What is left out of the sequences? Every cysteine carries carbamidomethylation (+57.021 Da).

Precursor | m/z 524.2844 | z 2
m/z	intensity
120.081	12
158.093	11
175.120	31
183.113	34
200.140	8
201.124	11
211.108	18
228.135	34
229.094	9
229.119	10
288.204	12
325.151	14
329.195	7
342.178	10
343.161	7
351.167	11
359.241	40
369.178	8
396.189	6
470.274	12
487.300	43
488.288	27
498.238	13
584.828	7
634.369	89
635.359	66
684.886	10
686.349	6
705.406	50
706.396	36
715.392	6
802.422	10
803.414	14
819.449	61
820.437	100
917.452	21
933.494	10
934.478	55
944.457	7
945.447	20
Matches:
  LNN[+0.9840]AFQALR (confidence 0.80)
  LNNAFQ[+0.9840]ALR (confidence 0.15)
Too few site-determining ions to place the modification firmly.
From protein: Class A basic helix-loop-helix protein 15 (BHLHA15, Q7RTS1); Protein positions: 91-99; Taxon: Homo sapiens; Observed mass: 1046.554 Da
Fragment annotation (top candidate):
  175.120 y1
  288.204 y2
  359.241 y3
  487.300 y4
  634.369 y5
  705.406 y6
  820.437 y7
  934.478 y8
  228.135 b2
  343.161 b3
  158.093 y1-NH3
  470.274 y4-NH3
  803.414 y7-NH3
  917.452 y8-NH3
  211.108 b2-NH3
  325.151 b3-H2O
  396.189 b4-H2O
  200.140 a2
  120.081 Imm-F

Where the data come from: The sample material stems from Homo sapiens. The proteins had been digested by trypsin. Peptide fragmentation: HCD.